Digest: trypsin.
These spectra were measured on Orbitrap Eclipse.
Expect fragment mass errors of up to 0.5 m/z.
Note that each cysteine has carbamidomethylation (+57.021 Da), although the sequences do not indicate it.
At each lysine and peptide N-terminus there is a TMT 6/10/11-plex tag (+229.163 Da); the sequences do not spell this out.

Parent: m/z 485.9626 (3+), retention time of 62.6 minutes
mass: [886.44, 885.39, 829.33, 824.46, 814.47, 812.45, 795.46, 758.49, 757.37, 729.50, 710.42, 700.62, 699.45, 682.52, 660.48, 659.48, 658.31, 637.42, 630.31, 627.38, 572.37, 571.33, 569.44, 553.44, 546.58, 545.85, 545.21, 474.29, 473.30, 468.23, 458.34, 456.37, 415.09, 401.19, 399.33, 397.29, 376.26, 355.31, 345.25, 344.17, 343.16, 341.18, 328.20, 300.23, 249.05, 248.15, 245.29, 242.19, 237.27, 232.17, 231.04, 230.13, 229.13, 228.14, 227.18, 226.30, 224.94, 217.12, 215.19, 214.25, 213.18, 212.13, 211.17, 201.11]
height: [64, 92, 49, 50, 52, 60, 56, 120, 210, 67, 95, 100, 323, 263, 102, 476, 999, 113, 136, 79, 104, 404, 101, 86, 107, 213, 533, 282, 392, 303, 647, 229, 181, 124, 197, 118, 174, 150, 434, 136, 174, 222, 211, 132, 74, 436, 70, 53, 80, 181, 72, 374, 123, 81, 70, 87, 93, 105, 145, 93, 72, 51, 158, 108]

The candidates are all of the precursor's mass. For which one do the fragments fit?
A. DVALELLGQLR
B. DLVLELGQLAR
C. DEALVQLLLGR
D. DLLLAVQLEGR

C - DEALVQLLLGR.

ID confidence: 0.99
Ions assigned: 230.13 y4++; 232.17 y2; 328.20 y3-NH3; 345.25 y3 or b1; 456.37 y8++; 458.34 y4; 545.21 b3; 571.33 y5; 572.37 y5 isotope; 658.31 b4; 659.48 b4 isotope; 699.45 y6; 700.62 y6 isotope; 757.37 b5; 758.49 b5 isotope